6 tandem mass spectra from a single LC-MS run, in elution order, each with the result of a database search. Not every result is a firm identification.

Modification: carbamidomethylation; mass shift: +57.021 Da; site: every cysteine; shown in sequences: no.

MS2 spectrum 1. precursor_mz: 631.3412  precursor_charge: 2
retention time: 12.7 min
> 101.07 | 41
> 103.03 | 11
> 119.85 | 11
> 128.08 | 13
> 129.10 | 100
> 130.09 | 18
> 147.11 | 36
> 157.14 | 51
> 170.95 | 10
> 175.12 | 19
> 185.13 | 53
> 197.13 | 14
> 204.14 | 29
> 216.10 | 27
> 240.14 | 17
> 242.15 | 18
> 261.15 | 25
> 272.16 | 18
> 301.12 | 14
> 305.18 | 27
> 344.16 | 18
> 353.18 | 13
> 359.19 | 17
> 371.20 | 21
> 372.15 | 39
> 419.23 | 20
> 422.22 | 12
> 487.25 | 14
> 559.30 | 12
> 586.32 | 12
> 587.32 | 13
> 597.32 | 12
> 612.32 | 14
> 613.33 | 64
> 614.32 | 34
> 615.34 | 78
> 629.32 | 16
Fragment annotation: no assignments
Best match: unknown

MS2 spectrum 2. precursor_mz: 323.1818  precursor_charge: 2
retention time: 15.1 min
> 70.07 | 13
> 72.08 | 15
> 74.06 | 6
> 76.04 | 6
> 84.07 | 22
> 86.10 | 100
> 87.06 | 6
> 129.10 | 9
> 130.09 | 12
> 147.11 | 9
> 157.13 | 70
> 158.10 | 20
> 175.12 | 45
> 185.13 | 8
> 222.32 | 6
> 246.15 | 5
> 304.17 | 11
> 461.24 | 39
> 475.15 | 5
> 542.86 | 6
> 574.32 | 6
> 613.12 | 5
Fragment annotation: no assignments
Best match: no peptide assigned

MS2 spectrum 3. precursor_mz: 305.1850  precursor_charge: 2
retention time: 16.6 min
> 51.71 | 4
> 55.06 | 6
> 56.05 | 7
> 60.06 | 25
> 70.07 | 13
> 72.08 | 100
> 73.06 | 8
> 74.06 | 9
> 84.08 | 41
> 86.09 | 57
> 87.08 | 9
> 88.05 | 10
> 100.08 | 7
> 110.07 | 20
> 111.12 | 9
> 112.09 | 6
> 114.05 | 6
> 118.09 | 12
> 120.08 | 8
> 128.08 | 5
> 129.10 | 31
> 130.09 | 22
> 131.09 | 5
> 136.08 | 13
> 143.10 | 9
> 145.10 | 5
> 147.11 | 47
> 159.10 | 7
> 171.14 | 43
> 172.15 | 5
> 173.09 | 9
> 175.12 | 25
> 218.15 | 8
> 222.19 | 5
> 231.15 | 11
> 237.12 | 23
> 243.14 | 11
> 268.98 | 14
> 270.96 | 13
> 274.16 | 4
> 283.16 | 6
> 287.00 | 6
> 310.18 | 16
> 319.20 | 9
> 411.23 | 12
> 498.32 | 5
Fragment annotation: no assignments
Best match: unassigned

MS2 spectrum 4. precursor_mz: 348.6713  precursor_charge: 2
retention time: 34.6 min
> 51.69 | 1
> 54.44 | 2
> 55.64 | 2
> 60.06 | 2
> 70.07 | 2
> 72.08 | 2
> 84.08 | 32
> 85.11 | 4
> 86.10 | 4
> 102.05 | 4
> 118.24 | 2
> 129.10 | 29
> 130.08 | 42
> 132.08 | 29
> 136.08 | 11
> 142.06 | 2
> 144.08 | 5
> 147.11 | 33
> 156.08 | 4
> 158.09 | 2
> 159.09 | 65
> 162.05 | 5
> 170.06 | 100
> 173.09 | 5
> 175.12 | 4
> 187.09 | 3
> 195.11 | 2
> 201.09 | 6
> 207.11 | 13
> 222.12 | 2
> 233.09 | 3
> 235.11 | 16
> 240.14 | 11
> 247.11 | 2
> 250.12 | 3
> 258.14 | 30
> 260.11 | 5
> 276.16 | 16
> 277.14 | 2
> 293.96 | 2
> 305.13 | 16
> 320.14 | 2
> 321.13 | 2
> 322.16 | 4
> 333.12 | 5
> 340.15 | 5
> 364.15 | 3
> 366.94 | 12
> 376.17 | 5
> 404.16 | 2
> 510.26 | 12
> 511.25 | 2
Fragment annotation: no assignments
Best match: no peptide assigned

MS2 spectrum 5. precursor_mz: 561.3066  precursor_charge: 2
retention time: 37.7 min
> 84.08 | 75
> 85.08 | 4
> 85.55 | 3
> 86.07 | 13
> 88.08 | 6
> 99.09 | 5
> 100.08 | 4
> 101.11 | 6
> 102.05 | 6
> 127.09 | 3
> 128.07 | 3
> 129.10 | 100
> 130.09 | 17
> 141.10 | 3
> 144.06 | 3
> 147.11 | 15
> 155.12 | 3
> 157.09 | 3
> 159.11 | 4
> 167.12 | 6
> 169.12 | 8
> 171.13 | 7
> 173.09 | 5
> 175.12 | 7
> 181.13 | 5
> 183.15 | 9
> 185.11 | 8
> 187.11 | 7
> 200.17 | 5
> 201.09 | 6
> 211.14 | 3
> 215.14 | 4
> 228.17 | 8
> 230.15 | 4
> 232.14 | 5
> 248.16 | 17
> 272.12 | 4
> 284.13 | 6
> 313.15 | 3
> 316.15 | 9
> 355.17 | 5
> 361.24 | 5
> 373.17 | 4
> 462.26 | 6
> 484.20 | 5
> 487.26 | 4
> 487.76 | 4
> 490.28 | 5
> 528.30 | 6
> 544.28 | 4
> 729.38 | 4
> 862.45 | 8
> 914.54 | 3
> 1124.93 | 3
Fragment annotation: no assignments
Best match: no peptide assigned

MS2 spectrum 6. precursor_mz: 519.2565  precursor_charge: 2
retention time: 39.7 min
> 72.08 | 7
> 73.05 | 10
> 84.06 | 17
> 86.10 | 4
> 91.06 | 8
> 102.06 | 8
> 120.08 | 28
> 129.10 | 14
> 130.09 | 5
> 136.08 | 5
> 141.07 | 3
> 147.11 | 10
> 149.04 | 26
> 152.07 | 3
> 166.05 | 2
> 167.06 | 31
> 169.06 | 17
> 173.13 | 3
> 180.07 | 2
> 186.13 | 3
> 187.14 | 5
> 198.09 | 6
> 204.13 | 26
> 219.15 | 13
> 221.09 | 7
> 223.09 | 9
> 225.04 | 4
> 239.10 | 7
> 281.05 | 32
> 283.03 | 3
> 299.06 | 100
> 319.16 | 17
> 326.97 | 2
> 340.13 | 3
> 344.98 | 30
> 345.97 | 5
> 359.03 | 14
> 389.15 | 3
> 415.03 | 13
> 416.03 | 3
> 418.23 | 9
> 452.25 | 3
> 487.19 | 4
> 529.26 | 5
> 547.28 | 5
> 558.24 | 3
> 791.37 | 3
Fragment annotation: 147.11 [y1]; 319.16 [y3]; 129.10 [y1-H2O]; 130.09 [y1-NH3]
Best match: TRAKM[+15.9949]DGDK
P(correct): 0.40

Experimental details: The study's record names Streptococcus pneumoniae TIGR4 and Streptococcus pneumoniae D39. Filtered lysates separated on Superdex 75 SEC; fractions 4-5 concentrated (10 kDa cutoff), run on 12% SDS-PAGE, Coomassie-stained bands excised and trypsin-digested; LC-MS/MS on Q Exactive HF. Protein digestion was performed with trypsin. Mass spectrometer used: Q Exactive HF.